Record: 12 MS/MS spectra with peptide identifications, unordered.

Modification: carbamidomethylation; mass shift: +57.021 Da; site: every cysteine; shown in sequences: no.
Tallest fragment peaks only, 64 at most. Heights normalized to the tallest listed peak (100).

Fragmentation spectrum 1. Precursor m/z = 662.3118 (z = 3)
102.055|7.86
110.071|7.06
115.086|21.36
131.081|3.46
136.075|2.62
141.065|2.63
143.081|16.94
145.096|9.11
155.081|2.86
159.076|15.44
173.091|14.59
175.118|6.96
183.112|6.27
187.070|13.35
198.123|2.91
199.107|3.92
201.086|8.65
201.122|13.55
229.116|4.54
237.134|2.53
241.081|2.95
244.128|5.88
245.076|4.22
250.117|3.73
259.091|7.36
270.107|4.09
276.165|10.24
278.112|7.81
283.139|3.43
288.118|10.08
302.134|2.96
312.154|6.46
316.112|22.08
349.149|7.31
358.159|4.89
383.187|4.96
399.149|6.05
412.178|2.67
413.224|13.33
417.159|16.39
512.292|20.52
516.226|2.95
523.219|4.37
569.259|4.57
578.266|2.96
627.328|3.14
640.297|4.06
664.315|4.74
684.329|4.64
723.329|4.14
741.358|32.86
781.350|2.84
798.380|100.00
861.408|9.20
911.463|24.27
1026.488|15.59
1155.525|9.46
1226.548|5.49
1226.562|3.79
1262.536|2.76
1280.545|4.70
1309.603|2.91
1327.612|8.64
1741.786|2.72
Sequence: AATGEEVTAEDLGGGDVHTR
Confidence in the match: 99%
Alternative assignments: none close
Explained intensity: 87%
Peak identities:
* 175.12 = y(1)
* 276.17 = y(2)
* 413.22 = y(3)
* 512.29 = y(4)
* 684.33 = y(6)
* 741.36 = y(7)
* 798.38 = y(8)
* 911.46 = y(9)
* 1026.49 = y(10)
* 1155.53 = y(11)
* 578.27 = y(11)++
* 1226.56 = y(12)
* 1327.61 = y(13)
* 664.32 = y(13)++
* 1741.79 = y(17)
* 143.08 = b(2)
* 244.13 = b(3)
* 781.35 = y(8)-NH3
* 569.26 = y(11)-H2O++
* 1309.60 = y(13)-H2O
* 283.14 = b(4)-H2O
* 412.18 = b(5)-H2O
* 640.30 = b(7)-H2O
* 1226.55 = b(13)-H2O
* 115.09 = a(2)
* 131.08 = internal TG-CO
* 141.07 = internal TG-H2O
* 145.10 = internal AT-CO
* 155.08 = internal AT-H2O
* 159.08 = internal TG
* 173.09 = internal AT
* 183.11 = internal VT-H2O
* 187.07 = internal GE
* 201.09 = internal AE
* 201.12 = internal VT
* 229.12 = internal EV
* 237.13 = internal VH
* 241.08 = internal EE-H2O
* 245.08 = internal ED
* 259.09 = internal EE
* 270.11 = internal TGE-H2O
* 288.12 = internal TGE
* 302.13 = internal TAE
* 316.11 = internal GEE
* 358.16 = internal EEV
* 417.16 = internal TGEE
* 102.06 = imm(E)
* 110.07 = imm(H)

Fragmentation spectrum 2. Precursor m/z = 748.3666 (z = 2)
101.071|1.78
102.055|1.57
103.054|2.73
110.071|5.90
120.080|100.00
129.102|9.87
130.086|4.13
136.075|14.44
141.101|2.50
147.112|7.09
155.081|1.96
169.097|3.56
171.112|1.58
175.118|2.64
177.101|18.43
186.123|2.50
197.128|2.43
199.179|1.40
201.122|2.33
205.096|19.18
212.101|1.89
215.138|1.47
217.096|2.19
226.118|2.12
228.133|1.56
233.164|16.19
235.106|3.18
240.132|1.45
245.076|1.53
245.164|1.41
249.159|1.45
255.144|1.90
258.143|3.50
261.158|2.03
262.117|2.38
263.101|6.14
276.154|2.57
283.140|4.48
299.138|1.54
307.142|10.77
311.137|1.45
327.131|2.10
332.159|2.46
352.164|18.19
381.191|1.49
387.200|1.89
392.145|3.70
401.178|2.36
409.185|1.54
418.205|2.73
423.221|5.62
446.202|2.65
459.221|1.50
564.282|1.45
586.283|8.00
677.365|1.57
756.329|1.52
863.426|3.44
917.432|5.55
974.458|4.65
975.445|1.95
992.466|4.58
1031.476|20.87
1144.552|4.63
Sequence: GFFIGGPAYYFEK
Confidence in the match: 99%
Alternative assignments: none close
Explained intensity: 78%
Peak identities:
* 147.11 = y(1)
* 276.15 = y(2)
* 423.22 = y(3)
* 586.28 = y(4)
* 917.43 = y(7)
* 459.22 = y(7)++
* 974.46 = y(8)
* 1031.48 = y(9)
* 1144.55 = y(10)
* 205.10 = b(2)
* 352.16 = b(3)
* 129.10 = y(1)-H2O
* 130.09 = y(1)-NH3
* 258.14 = y(2)-H2O
* 177.10 = a(2)
* 141.10 = internal PA-CO
* 155.08 = internal GP
* 169.10 = internal PA
* 171.11 = internal IG
* 212.10 = internal GGP
* 226.12 = internal GPA
* 228.13 = internal IGG
* 233.16 = internal FI-CO
* 235.11 = internal AY
* 261.16 = internal FI
* 283.14 = internal GGPA
* 299.14 = internal YY-CO
* 311.14 = internal YF
* 327.13 = internal YY
* 332.16 = internal PAY
* 102.06 = imm(E)
* 120.08 = imm(F)
* 136.08 = imm(Y)

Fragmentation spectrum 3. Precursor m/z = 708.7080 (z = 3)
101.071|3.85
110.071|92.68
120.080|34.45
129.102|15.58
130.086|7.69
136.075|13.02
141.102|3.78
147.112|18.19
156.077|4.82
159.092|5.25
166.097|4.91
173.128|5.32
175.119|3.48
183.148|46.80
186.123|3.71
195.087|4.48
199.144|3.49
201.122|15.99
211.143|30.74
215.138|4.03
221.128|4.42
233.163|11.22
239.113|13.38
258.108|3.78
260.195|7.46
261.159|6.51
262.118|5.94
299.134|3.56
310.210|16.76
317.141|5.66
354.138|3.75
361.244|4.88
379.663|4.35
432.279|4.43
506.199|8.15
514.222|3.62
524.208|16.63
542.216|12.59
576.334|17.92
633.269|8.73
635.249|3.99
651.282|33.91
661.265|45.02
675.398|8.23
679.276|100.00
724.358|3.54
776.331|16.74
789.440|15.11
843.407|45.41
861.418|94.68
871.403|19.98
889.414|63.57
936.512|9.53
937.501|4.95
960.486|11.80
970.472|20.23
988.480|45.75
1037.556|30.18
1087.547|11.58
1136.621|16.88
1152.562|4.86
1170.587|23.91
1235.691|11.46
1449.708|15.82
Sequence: HTDSTHPIVVTFNVGSATIK
Confidence in the match: 99%
Alternative assignments: none close
Explained intensity: 86%
Peak identities:
* 147.11 = y(1)
* 260.20 = y(2)
* 361.24 = y(3)
* 432.28 = y(4)
* 576.33 = y(6)
* 675.40 = y(7)
* 789.44 = y(8)
* 936.51 = y(9)
* 1037.56 = y(10)
* 1136.62 = y(11)
* 1235.69 = y(12)
* 239.11 = b(2)
* 354.14 = b(3)
* 542.22 = b(5)
* 679.28 = b(6)
* 776.33 = b(7)
* 889.41 = b(8)
* 988.48 = b(9)
* 1087.55 = b(10)
* 1449.71 = b(13)
* 129.10 = y(1)-H2O
* 130.09 = y(1)-NH3
* 524.21 = b(5)-H2O
* 661.27 = b(6)-H2O
* 379.66 = b(7)-H2O++
* 871.40 = b(8)-H2O
* 970.47 = b(9)-H2O
* 1170.59 = b(11)-H2O
* 514.22 = a(5)
* 651.28 = a(6)
* 861.42 = a(8)
* 960.49 = a(9)
* 173.13 = internal VT-CO
* 183.15 = internal PI-CO
* 199.14 = internal VV
* 201.12 = internal VT
* 211.14 = internal PI
* 215.14 = internal TI
* 262.12 = internal FN
* 310.21 = internal PIV
* 317.14 = internal GSAT
* 110.07 = imm(H)
* 120.08 = imm(F)

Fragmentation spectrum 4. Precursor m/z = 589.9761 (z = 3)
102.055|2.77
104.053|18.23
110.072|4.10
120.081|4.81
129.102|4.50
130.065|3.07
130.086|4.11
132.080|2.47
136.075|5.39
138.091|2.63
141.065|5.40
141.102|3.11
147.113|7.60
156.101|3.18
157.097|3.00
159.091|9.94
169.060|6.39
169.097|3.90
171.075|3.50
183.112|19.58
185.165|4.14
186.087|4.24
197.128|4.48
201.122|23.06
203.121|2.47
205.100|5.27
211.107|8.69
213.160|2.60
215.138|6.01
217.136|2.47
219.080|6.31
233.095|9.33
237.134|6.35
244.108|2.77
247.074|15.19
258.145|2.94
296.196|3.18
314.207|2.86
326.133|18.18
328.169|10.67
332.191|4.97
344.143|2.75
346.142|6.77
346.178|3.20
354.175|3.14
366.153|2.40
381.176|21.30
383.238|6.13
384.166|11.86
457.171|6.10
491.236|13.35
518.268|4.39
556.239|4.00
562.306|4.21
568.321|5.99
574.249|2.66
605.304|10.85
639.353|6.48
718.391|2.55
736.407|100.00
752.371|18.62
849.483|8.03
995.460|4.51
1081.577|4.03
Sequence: EVDMVITMLPAGQHVK
Confidence in the match: 99%
Alternative assignments: none close
Explained intensity: 68%
Peak identities:
* 147.11 = y(1)
* 383.24 = y(3)
* 568.32 = y(5)
* 639.35 = y(6)
* 736.41 = y(7)
* 849.48 = y(8)
* 1081.58 = y(10)
* 344.14 = b(3)
* 574.25 = b(5)
* 129.10 = y(1)-H2O
* 130.09 = y(1)-NH3
* 211.11 = b(2)-H2O
* 326.13 = b(3)-H2O
* 457.17 = b(4)-H2O
* 556.24 = b(5)-H2O
* 102.06 = a(1)
* 201.12 = a(2)
* 141.10 = internal PA-CO
* 169.10 = internal PA
* 185.17 = internal VI-CO
* 186.09 = internal GQ
* 197.13 = internal IT-H2O
* 205.10 = internal TM-CO
* 213.16 = internal VI
* 215.14 = internal IT
* 219.08 = internal DM-CO
* 233.10 = internal TM
* 237.13 = internal HV
* 247.07 = internal DM
* 296.20 = internal VIT-H2O
* 314.21 = internal VIT
* 328.17 = internal ITM-H2O
* 346.14 = internal VDM
* 346.18 = internal ITM
* 354.18 = internal PAGQ
* 491.24 = internal PAGQH
* 104.05 = imm(M)
* 110.07 = imm(H)

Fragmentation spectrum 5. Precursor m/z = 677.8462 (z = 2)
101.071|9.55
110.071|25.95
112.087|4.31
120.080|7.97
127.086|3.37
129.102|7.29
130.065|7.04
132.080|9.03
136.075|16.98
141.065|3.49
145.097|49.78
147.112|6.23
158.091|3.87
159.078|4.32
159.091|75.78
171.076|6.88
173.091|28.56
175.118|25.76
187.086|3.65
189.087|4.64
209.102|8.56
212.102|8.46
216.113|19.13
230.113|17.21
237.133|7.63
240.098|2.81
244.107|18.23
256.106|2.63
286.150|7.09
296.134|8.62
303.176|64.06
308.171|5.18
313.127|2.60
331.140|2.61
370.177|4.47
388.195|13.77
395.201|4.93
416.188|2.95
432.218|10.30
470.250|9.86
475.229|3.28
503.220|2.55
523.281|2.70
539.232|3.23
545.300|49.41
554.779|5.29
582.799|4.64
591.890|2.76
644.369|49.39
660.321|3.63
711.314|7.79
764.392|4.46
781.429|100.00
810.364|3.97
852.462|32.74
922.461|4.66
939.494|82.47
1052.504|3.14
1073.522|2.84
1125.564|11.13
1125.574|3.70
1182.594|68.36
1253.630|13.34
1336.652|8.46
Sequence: TAGWSAHVLEQR
Confidence in the match: 85%
Alternative assignments: TAGWSAHVIEQR - 15%
These differ only by I and L, which have the same mass.
Explained intensity: 87%
Peak identities (first sequence):
* 175.12 = y(1)
* 303.18 = y(2)
* 432.22 = y(3)
* 545.30 = y(4)
* 644.37 = y(5)
* 781.43 = y(6)
* 852.46 = y(7)
* 939.49 = y(8)
* 470.25 = y(8)++
* 1125.57 = y(9)
* 1182.59 = y(10)
* 1253.63 = y(11)
* 173.09 = b(2)
* 230.11 = b(3)
* 416.19 = b(4)
* 503.22 = b(5)
* 711.31 = b(7)
* 1052.50 = b(10)
* 158.09 = y(1)-NH3
* 286.15 = y(2)-NH3
* 764.39 = y(6)-NH3
* 922.46 = y(8)-NH3
* 554.78 = y(9)-NH3++
* 582.80 = y(10)-H2O++
* 212.10 = b(3)-H2O
* 145.10 = a(2)
* 388.20 = a(4)
* 475.23 = a(5)
* 209.10 = internal AH
* 216.11 = internal GW-CO
* 237.13 = internal HV
* 244.11 = internal GW
* 296.13 = internal SAH
* 308.17 = internal AHV
* 313.13 = internal GWS-H2O
* 331.14 = internal GWS
* 395.20 = internal SAHV
* 101.07 = imm(Q)
* 110.07 = imm(H)
* 112.09 = imm(R-NH3)
* 159.09 = imm(W)

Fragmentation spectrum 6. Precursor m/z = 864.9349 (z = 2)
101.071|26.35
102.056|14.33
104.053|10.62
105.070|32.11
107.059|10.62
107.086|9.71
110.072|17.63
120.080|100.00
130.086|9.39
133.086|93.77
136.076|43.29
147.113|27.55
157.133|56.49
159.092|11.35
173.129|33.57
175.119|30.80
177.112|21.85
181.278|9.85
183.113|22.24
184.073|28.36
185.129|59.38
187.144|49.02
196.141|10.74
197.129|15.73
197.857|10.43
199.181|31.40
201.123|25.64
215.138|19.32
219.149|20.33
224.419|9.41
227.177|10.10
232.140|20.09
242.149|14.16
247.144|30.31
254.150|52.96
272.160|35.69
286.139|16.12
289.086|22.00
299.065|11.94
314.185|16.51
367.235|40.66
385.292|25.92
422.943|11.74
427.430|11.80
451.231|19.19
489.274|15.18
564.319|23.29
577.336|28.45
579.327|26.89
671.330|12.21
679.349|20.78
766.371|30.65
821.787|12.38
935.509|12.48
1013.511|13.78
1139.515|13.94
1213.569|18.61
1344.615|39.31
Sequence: AISIMNSFVSDIFER
Confidence in the match: 99%
Alternative assignments: none close
Explained intensity: 38%
Peak identities:
* 175.12 = y(1)
* 451.23 = y(3)
* 564.32 = y(4)
* 679.35 = y(5)
* 766.37 = y(6)
* 1213.57 = y(10)
* 1344.62 = y(11)
* 185.13 = b(2)
* 272.16 = b(3)
* 254.15 = b(3)-H2O
* 367.24 = b(4)-H2O
* 157.13 = a(2)
* 102.06 = imm(E)
* 104.05 = imm(M)
* 120.08 = imm(F)

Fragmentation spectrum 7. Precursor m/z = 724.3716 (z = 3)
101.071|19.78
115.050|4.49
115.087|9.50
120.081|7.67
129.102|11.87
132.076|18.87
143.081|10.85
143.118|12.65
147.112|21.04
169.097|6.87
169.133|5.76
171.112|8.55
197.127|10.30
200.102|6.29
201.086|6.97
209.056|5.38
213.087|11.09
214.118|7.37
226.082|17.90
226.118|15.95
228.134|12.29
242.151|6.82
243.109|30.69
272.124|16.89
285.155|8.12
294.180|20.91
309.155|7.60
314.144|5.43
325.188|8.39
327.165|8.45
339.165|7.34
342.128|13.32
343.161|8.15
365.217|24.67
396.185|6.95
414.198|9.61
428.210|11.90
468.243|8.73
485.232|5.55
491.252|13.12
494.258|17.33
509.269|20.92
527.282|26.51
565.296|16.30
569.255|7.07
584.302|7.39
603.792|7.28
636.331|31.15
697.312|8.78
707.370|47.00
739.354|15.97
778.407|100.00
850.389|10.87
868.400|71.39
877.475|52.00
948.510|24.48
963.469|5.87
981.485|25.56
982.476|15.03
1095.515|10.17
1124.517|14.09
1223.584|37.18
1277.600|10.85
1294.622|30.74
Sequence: VPQTTPDEINQAVAAAAEAFK
Confidence in the match: 95%
Alternative assignments: none close
Explained intensity: 86%
Peak identities:
* 147.11 = y(1)
* 294.18 = y(2)
* 365.22 = y(3)
* 494.26 = y(4)
* 565.30 = y(5)
* 636.33 = y(6)
* 707.37 = y(7)
* 778.41 = y(8)
* 877.48 = y(9)
* 948.51 = y(10)
* 197.13 = b(2)
* 325.19 = b(3)
* 527.28 = b(5)
* 739.35 = b(7)
* 868.40 = b(8)
* 981.49 = b(9)
* 1223.58 = b(11)
* 1294.62 = b(12)
* 129.10 = y(1)-H2O
* 509.27 = b(5)-H2O
* 850.39 = b(8)-H2O
* 963.47 = b(9)-H2O
* 1277.60 = b(12)-NH3
* 169.13 = a(2)
* 115.09 = internal AA-CO
* 143.08 = internal AA
* 143.12 = internal AV-CO
* 171.11 = internal AV
* 200.10 = internal QA
* 201.09 = internal AE
* 213.09 = internal PD
* 214.12 = internal AAA
* 226.12 = internal PQ
* 228.13 = internal IN
* 242.15 = internal AVA
* 243.11 = internal NQ
* 272.12 = internal AAE
* 285.16 = internal AAAA
* 309.16 = internal PQT-H2O
* 314.14 = internal NQA
* 327.17 = internal PQT
* 342.13 = internal PDE
* 343.16 = internal AAAE
* 428.21 = internal PQTT
* 485.23 = internal EINQ
* 569.26 = internal PDEIN
* 697.31 = internal PDEINQ
* 101.07 = imm(Q)
* 120.08 = imm(F)

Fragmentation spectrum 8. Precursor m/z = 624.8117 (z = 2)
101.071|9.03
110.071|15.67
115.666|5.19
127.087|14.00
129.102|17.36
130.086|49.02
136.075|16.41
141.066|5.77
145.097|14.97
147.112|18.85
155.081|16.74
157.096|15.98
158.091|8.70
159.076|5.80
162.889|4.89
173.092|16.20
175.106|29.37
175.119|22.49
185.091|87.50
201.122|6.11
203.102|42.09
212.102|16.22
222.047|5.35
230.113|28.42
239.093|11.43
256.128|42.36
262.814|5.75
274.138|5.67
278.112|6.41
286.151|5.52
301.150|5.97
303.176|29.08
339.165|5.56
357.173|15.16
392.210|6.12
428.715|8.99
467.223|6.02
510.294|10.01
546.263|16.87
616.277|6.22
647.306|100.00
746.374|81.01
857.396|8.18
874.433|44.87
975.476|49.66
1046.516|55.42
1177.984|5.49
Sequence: TTATQVTNEQR
Confidence in the match: 99%
Alternative assignments: none close
Explained intensity: 76%
Peak identities:
* 175.12 = y(1)
* 303.18 = y(2)
* 546.26 = y(4)
* 647.31 = y(5)
* 746.37 = y(6)
* 874.43 = y(7)
* 975.48 = y(8)
* 1046.52 = y(9)
* 203.10 = b(2)
* 274.14 = b(3)
* 158.09 = y(1)-NH3
* 286.15 = y(2)-NH3
* 857.40 = y(7)-NH3
* 428.72 = y(7)-H2O++
* 185.09 = b(2)-H2O
* 256.13 = b(3)-H2O
* 357.17 = b(4)-H2O
* 175.11 = a(2)
* 145.10 = internal TA-CO
* 155.08 = internal TA-H2O
* 173.09 = internal TA
* 201.12 = internal VT
* 212.10 = internal TQ-H2O
* 230.11 = internal TQ
* 301.15 = internal ATQ
* 101.07 = imm(Q)

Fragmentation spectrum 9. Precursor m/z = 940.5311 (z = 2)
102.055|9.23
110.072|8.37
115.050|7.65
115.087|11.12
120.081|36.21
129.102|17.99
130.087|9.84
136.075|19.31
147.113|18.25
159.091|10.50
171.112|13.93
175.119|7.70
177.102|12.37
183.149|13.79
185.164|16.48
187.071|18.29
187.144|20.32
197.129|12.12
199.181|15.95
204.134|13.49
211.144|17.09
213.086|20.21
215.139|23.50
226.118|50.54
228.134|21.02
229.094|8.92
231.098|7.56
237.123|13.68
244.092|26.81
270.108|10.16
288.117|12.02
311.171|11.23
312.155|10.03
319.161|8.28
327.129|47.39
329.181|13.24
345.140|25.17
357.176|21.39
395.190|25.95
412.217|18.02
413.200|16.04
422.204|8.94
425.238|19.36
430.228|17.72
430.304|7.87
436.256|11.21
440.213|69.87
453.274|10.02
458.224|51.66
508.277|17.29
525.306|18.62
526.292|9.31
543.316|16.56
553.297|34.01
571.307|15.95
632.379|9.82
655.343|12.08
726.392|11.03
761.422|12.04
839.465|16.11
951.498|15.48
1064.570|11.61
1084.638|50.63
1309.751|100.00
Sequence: IGGETLPQPLIEAMALVK
Confidence in the match: 99%
Alternative assignments: none close
Explained intensity: 49%
Peak identities:
* 147.11 = y(1)
* 430.30 = y(4)
* 632.38 = y(6)
* 761.42 = y(7)
* 1084.64 = y(10)
* 1309.75 = y(12)
* 171.11 = b(2)
* 228.13 = b(3)
* 357.18 = b(4)
* 458.22 = b(5)
* 571.31 = b(6)
* 129.10 = y(1)-H2O
* 130.09 = y(1)-NH3
* 440.21 = b(5)-H2O
* 553.30 = b(6)-H2O
* 329.18 = a(4)
* 430.23 = a(5)
* 543.32 = a(6)
* 244.09 = internal GGE
* 270.11 = internal GET-H2O
* 288.12 = internal GET
* 345.14 = internal GGET
* 436.26 = internal LPQP
* 655.34 = internal PLIEAM
* 102.06 = imm(E)

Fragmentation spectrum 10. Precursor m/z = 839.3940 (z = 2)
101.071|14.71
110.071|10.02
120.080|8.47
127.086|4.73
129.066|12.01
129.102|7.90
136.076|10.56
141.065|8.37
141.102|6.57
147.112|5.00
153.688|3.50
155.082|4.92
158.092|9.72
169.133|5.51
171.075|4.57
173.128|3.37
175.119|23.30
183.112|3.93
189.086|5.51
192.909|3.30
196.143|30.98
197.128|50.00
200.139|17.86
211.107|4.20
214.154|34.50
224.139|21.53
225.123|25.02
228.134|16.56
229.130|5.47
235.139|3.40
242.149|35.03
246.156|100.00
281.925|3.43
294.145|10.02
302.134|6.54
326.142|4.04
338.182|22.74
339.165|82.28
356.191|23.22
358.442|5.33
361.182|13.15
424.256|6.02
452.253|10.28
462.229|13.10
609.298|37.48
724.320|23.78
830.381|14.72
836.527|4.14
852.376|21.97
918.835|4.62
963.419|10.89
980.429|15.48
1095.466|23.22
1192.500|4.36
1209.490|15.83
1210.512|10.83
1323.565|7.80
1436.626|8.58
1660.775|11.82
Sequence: QLNLNDQQDFTDAR
Confidence in the match: 99%
Alternative assignments: none close
Explained intensity: 69%
Peak identities:
* 175.12 = y(1)
* 246.16 = y(2)
* 361.18 = y(3)
* 462.23 = y(4)
* 609.30 = y(5)
* 724.32 = y(6)
* 852.38 = y(7)
* 980.43 = y(8)
* 1095.47 = y(9)
* 1436.63 = y(12)
* 242.15 = b(2)
* 356.19 = b(3)
* 158.09 = y(1)-NH3
* 229.13 = y(2)-NH3
* 963.42 = y(8)-NH3
* 224.14 = b(2)-H2O
* 225.12 = b(2)-NH3
* 338.18 = b(3)-H2O
* 339.17 = b(3)-NH3
* 452.25 = b(4)-NH3
* 101.07 = a(1)
* 214.15 = a(2)
* 830.38 = p-H2O++
* 200.14 = internal LN-CO
* 228.13 = internal LN
* 120.08 = imm(F)

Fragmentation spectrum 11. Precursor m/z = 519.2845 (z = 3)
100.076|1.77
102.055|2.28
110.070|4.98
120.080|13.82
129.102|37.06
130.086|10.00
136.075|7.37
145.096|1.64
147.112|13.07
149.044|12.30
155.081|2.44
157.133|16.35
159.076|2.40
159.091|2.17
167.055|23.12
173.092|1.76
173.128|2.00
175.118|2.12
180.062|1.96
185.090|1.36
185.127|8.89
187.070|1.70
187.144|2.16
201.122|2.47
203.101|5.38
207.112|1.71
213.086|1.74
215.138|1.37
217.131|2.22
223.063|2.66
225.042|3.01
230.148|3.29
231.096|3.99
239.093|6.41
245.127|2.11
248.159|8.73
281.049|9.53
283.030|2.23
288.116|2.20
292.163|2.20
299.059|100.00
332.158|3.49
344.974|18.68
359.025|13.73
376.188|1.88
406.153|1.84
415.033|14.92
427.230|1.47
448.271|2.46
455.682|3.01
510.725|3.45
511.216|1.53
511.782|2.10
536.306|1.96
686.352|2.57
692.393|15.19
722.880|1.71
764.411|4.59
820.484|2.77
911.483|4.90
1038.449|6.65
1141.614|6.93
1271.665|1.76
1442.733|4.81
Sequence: IATEGTYKPFSITK
Confidence in the match: 99%
Alternative assignments: none close
Explained intensity: 35%
Peak identities:
* 147.11 = y(1)
* 248.16 = y(2)
* 448.27 = y(4)
* 692.39 = y(6)
* 820.48 = y(7)
* 1141.61 = y(10)
* 686.35 = y(12)++
* 1442.73 = y(13)
* 185.13 = b(2)
* 129.10 = y(1)-H2O
* 130.09 = y(1)-NH3
* 230.15 = y(2)-H2O
* 157.13 = a(2)
* 288.12 = internal TEG
* 332.16 = internal PFS
* 102.06 = imm(E)
* 120.08 = imm(F)
* 136.08 = imm(Y)

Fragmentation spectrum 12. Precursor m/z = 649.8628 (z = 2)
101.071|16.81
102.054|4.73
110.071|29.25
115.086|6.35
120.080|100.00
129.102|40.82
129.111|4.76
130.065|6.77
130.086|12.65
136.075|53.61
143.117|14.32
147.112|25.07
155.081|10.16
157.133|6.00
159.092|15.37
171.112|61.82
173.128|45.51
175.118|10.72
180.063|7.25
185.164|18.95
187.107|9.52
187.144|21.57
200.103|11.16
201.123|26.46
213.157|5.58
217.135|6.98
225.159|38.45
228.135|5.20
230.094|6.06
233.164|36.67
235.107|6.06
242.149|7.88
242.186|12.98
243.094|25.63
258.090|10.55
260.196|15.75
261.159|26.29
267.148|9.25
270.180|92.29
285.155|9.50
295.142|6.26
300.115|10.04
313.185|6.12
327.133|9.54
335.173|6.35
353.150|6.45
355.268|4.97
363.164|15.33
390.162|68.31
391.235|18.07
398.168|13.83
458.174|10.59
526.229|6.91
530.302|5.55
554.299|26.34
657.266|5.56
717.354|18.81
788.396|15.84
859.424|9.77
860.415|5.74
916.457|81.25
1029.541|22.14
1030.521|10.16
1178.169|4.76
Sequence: LGVLGAAYYMLK
Confidence in the match: 99%
Alternative assignments: none close
Explained intensity: 46%
Peak identities:
* 147.11 = y(1)
* 260.20 = y(2)
* 391.24 = y(3)
* 554.30 = y(4)
* 717.35 = y(5)
* 788.40 = y(6)
* 916.46 = y(8)
* 1029.54 = y(9)
* 171.11 = b(2)
* 270.18 = b(3)
* 129.10 = y(1)-H2O
* 130.09 = y(1)-NH3
* 143.12 = a(2)
* 242.19 = a(3)
* 200.10 = internal GAA
* 242.15 = internal LGA
* 313.19 = internal LGAA
* 363.16 = internal GAAY
* 398.17 = internal AYY
* 458.17 = internal YYM
* 136.08 = imm(Y)

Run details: Protease for the digest: trypsin. Acquired on Q Exactive. Where isotope peaks gave a fragment's charge, it was converted to its singly charged m/z.